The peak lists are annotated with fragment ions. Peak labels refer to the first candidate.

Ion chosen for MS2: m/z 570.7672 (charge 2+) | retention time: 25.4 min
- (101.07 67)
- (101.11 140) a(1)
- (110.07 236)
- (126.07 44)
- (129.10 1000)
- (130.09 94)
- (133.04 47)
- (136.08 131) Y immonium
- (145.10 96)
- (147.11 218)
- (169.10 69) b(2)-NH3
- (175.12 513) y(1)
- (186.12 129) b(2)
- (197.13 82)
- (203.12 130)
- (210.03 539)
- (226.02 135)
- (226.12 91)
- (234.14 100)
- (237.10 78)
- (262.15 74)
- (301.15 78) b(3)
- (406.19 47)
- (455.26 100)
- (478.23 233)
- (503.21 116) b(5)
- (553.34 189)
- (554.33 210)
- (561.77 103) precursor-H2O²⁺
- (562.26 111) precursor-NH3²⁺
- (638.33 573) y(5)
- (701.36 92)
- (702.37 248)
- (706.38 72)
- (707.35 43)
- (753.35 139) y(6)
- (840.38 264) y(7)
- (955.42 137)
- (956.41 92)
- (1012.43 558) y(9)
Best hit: KGDSN[Deamidated]SYNVR (prob. 99%)
Formula: C46H73N15O19 | Protein: Ephrin type-A receptor 2 (EPHA2, P29317) | Protein positions: 476-485 | Precursor neutral mass: 1139.520 Da | Residues the ladder does not order: S6-V9

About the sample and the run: Material from Homo sapiens was analysed. Peptides were produced with trypsin as the protease. The technique used to fragment the peptides was HCD.